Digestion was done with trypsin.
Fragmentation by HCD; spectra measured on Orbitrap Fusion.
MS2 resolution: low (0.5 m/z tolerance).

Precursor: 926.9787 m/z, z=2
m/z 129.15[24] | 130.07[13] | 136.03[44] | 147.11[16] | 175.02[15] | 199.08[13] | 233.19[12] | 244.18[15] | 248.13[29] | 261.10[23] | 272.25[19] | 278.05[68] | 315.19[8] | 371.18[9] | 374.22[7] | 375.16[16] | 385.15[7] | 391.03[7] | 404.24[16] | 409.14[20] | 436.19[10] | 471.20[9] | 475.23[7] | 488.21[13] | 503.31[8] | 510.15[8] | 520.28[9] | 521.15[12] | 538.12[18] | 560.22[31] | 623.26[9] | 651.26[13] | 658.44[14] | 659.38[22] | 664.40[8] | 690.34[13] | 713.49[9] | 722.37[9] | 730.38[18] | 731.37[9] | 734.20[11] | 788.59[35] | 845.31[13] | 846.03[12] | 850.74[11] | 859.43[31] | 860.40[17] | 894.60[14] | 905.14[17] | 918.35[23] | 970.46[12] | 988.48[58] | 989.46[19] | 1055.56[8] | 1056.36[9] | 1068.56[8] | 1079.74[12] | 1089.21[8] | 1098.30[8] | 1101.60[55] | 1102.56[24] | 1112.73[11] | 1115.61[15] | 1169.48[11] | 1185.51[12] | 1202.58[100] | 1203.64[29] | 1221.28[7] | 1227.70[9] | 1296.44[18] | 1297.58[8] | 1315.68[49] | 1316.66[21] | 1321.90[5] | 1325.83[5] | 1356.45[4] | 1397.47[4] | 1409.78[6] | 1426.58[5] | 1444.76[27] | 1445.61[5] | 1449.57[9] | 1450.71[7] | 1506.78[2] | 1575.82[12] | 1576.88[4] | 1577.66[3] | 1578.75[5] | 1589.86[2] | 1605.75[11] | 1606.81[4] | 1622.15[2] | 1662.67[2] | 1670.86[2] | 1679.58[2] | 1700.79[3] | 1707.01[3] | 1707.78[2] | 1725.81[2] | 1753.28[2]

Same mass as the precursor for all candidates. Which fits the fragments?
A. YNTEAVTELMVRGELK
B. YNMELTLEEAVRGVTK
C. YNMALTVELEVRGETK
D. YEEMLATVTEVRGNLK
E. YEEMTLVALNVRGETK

B, which is YNMELTLEEAVRGVTK. Series b and y, matched ions: 7 for A, 24 for B, 10 for C, 5 for D and 6 for E.

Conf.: 99%
Fragment annotation:
147.11 y1
248.13 y2
404.24 y4
560.22 y5
659.38 y6
730.38 y7
859.43 y8
988.48 y9
1101.60 y10
1202.58 y11
1315.68 y12
658.44 y12++
1444.76 y13
1575.82 y14
788.59 y14++
278.05 b2
409.14 b3
538.12 b4
651.26 b5
1449.57 b12
1506.78 b13
1605.75 b14
970.46 y9-H2O
1426.58 y13-H2O
261.10 b2-NH3
391.03 b3-H2O
521.15 b4-NH3
734.20 b6-H2O
510.15 a4
623.26 a5
731.37 y7 M+1
860.40 y8 M+1
989.46 y9 M+1
1102.56 y10 M+1
1203.64 y11 M+1
1316.66 y12 M+1
1445.61 y13 M+1
1450.71 b12 M+1
1576.88 y14 M+1
1606.81 b14 M+1